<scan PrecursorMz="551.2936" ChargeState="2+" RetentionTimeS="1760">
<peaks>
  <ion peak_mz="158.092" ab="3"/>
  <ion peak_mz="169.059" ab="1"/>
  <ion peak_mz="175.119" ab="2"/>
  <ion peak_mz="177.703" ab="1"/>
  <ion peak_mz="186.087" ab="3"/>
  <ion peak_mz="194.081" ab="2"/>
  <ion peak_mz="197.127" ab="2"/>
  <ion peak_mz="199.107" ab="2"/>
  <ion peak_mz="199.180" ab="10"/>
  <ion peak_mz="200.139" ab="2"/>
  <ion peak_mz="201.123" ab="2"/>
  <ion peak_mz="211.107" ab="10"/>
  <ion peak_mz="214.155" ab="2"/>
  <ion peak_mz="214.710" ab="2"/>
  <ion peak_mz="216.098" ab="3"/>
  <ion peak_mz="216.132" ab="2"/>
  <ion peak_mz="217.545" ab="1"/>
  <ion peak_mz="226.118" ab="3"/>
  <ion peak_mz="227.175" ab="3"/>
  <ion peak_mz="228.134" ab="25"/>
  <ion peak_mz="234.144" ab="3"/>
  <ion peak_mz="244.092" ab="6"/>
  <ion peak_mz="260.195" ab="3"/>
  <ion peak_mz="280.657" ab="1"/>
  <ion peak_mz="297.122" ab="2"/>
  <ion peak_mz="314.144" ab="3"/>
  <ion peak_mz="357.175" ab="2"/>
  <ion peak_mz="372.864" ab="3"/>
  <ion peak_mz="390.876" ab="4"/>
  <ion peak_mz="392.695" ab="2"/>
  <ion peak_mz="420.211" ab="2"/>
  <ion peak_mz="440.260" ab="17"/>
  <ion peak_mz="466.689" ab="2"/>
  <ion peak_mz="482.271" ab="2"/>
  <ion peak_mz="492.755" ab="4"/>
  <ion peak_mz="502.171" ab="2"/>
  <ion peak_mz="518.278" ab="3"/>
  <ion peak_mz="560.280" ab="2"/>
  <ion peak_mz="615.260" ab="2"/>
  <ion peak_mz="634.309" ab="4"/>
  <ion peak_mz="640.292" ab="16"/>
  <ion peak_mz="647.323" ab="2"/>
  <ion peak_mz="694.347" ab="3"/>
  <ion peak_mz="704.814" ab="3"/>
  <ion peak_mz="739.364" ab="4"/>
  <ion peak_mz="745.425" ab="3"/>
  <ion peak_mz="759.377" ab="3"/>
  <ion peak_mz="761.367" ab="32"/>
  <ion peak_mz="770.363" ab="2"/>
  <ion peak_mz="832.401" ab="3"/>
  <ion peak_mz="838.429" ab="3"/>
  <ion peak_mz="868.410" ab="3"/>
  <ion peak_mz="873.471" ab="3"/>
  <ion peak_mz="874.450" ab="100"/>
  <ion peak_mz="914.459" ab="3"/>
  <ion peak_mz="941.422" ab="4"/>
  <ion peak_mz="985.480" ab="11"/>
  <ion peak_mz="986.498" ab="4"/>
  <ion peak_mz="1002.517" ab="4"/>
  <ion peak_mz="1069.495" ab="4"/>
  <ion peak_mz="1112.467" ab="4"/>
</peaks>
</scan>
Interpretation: VQINEEEIK - 99%
Elemental formula: C47H80N12O18
Precursor mass error: +1.2 ppm
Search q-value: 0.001
From protein: Uncharacterized protein (GSPATT00020130001, A0DTT1)
Protein positions: 206-214
Protein's organism: Paramecium tetraurelia
Precursor neutral mass: 1100.573 Da
Residues the ladder does not order: I8-K9
Fragment ions: 200.14 a2 | 211.11 b2-17 | 216.10 internal NE-28 | 228.13 b2 | 244.09 internal NE | 260.20 y2 | 357.18 internal INE | 492.76 y8-18^2 | 518.28 y4 | 647.32 y5 | 761.37 y6 | 874.45 y7 | 985.48 y8-17 | 1002.52 y8

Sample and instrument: Sample source (organism): Paramecium tetraurelia. Protein digestion was performed with trypsin. Run on timsTOF Pro 2.